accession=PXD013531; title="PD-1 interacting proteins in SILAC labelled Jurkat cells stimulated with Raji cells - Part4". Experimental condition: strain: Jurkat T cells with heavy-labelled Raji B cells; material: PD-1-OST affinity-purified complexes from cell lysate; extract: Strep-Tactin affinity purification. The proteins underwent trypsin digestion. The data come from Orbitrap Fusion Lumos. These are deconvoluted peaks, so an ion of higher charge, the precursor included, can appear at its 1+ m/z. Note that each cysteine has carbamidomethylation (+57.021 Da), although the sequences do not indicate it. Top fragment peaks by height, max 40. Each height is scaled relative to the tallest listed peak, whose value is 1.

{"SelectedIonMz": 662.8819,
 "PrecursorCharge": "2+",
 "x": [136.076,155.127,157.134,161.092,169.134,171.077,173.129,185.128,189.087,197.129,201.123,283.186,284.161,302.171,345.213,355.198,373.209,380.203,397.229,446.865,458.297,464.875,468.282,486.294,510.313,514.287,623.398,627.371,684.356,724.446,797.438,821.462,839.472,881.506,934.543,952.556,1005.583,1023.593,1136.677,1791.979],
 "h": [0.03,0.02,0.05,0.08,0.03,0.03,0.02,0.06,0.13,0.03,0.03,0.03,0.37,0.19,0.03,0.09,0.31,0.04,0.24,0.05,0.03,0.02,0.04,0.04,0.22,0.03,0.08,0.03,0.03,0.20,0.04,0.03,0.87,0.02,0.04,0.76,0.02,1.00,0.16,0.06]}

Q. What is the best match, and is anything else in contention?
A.
* TSIAIDTIINQK[Label:13C(6)15N(2)] [99%]

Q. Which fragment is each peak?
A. y1 155.127 | int IA-CO 157.134 | a2 161.092 | b2-H2O 171.077 | int SI-CO 173.129 | int IA 185.128 | b2 189.087 | int SI 201.123 | y2 283.186 | b3-H2O 284.161 | b3 302.171 | a4 345.213 | b4-H2O 355.198 | b4 373.209 | y3-NH3 380.203 | y3 397.229 | a5 458.297 | b5-H2O 468.282 | b5 486.294 | y4 510.313 | y5 623.398 | b7-H2O 684.356 | y6 724.446 | b8-H2O 797.438 | y7-H2O 821.462 | y7 839.472 | y8-H2O 934.543 | y8 952.556 | y9-H2O 1005.583 | y9 1023.593 | y10 1136.677